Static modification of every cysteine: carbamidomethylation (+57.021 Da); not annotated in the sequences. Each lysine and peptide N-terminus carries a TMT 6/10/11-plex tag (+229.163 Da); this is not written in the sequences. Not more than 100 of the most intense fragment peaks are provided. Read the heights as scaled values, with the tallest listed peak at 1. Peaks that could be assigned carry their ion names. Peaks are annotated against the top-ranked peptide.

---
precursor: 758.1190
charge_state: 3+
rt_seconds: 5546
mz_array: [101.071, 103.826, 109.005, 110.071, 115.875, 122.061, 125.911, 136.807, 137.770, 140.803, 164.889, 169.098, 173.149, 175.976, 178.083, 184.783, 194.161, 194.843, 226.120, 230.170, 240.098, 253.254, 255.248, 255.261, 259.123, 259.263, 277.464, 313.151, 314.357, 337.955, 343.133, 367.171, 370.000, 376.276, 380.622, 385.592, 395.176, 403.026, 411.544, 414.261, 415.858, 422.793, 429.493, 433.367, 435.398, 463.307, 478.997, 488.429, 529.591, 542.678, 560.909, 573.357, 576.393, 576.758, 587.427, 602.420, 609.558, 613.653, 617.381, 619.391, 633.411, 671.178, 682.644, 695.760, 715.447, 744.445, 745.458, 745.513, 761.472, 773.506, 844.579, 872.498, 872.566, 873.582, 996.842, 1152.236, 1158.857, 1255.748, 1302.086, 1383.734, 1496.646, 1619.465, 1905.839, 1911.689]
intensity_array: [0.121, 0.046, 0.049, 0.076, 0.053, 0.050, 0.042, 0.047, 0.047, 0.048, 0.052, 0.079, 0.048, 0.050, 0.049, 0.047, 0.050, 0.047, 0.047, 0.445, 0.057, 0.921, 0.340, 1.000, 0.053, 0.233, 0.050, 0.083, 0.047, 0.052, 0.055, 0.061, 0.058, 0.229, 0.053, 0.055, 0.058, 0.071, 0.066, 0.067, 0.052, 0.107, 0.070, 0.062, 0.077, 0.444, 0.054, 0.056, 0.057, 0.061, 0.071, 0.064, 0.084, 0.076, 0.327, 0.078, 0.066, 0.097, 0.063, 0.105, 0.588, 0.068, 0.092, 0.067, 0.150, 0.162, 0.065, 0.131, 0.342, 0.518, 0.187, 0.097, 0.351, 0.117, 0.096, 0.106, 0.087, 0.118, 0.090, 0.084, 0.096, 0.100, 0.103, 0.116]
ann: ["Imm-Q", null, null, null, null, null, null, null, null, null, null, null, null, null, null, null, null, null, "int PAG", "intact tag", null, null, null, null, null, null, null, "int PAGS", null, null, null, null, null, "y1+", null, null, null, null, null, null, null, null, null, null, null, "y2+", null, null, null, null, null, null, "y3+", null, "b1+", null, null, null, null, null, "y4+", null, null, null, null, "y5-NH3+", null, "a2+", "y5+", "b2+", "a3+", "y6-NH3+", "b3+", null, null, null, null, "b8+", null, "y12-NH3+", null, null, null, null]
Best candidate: KWVPAGSAQQQGLSK, probability 0.99
Modified residues: only the fixed ones; Molecular formula: C94[13C]12H173N24[15N]3O27; Monoisotopic mass: 2271.3308 Da; Intensity explained: 39%; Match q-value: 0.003; Protein match: Enabled (MGAL_10B029525, A0A8B6FUH7); Organism: Mytilus galloprovincialis; Neutral mass: 2271.335 Da; Residues whose order the peaks leave open: P4-A8

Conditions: Origin (species): Mytilus galloprovincialis. Conditions of this sample: run type: fraction series; material: hemocytes; tmt mix: 5 control and 5 Vibrio splendidus infected pools; fraction: high pH fraction 8. Enzymatic digestion was performed using trypsin. Mass spectrometer: LTQ Orbitrap Elite.